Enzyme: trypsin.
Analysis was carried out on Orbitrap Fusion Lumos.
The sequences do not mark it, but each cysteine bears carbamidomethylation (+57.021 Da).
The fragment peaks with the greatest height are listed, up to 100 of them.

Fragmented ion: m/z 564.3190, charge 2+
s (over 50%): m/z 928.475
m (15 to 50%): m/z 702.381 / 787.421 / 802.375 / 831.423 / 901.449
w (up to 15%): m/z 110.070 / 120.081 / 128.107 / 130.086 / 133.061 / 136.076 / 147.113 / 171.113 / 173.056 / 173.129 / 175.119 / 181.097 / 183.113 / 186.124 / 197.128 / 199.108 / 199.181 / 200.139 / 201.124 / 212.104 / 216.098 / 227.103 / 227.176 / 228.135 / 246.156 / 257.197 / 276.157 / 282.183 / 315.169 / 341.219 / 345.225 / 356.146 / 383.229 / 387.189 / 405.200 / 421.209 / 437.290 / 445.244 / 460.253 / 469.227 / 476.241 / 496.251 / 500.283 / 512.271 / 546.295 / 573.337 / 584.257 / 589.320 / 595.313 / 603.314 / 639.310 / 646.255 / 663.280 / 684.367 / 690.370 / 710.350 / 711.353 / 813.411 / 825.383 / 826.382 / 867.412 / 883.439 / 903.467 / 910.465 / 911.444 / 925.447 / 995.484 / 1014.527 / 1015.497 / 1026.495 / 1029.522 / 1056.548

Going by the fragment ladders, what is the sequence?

The neutral mass calculated from the precursor m/z 564.3190 and charge 2+ is 1126.623 Da.

The y ions, taken from the C-terminus, build up from water plus a proton (19.018):
y1 147.113: +128.095 = K
y2 276.157: +129.044 = E
y3 405.200: +129.043 = E
y4 476.241: +71.041 = A
y5 589.320: +113.079 = L/I
y6 690.370: +101.050 = T
y7 787.421: +97.051 = P
y8 901.449: +114.028 = N
Difference between MH+ and the last y ion: 226.18 = a gap consistent with L/I + L/I

Series: b; read from: N-terminus; start: a proton (1.007):
b2 227.176: +226.169 = a gap consistent with L/I + L/I
b3 341.219: +114.043 = N

Partial sequence: (226.169 Da)NPTLAEEK. Each L may be isoleucine.

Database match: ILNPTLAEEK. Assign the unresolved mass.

IL accounts for the 226.169 gap (calc. 226.168).
Total: 1126.623 Da calculated, 1126.623 Da from the precursor.

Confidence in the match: secure, 99%
Marked peaks: 901.449 (y8), 787.421 (y7), 199.181 (a2), 476.241 (y4), 227.176 (b2), 690.370 (y6), 589.320 (y5), 147.113 (y1), 130.086 (y1-NH3), 276.157 (y2), 883.439 (y8-H2O), 405.200 (y3), 387.189 (y3-H2O), 341.219 (b3)